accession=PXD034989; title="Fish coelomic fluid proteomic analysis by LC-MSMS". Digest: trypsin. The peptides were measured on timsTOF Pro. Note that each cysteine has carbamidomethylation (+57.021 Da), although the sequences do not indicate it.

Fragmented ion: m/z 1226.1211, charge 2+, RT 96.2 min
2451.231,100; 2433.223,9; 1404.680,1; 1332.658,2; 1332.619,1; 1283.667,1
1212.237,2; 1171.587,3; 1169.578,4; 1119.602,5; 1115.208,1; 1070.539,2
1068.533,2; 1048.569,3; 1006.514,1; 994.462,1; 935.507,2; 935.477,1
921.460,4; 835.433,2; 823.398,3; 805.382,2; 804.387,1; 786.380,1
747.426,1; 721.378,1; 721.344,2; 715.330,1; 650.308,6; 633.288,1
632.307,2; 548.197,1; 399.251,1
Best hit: LGNTYTTALLAYTFSLAGETSTR (fairly high, 90%)
Mods: none
Monoisotopic mass: 2450.2329 Da
Mass error: -2.2 ppm
Explained intensity: 79%
Cleavages seen: 8 of 22
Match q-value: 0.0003
Observed mass: 2450.228 Da
Peak labels: b6-H2O+ (632.307); b6-NH3+ (633.288); b6+ (650.308); y7+ (721.344); b8-H2O+ (804.387); b8-NH3+ (805.382); y9+ (921.460); b9+ (935.477); b10+ (1048.569); y10+ (1068.533); b11+ (1119.602); y11+ (1169.578); y12+ (1332.658); precursor+ (2451.231)